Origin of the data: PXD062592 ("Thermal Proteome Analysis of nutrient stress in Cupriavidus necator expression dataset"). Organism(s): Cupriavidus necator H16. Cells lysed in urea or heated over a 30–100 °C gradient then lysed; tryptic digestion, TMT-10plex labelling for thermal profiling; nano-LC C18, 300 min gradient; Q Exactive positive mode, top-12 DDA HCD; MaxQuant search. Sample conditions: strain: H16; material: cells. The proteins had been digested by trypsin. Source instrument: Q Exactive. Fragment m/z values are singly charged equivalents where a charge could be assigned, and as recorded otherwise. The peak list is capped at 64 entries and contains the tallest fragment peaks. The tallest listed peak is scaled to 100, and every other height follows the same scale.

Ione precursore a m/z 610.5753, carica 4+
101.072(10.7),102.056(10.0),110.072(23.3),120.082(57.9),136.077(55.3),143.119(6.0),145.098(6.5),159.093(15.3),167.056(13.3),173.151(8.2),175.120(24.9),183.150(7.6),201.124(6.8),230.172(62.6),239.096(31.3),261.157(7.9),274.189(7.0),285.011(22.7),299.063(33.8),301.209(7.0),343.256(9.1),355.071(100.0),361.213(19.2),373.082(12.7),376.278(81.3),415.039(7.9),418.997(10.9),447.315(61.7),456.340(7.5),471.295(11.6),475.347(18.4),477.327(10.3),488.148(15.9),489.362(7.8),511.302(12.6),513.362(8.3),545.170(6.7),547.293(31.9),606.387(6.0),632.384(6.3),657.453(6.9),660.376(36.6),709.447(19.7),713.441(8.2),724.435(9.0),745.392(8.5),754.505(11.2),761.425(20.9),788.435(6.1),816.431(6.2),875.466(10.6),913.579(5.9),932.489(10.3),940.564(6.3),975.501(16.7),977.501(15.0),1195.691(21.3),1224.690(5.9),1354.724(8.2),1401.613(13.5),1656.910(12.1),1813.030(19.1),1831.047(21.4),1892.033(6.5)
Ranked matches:
1. (tmt)-MWITNGPDC(cam)DVLVVYAK(tmt), probability 99%
Explained intensity: 39%
Labelled peaks: y1 376.278; y2 447.315; y4 709.447; b1 361.213; b2 547.293; b3 660.376; b4 761.425; b5 875.466; b6 932.489; b10-H2O 1401.613; a3 632.384; PDC(cam)D internal 488.148; immonium Y 136.077; immonium W 159.093; intact tag 230.172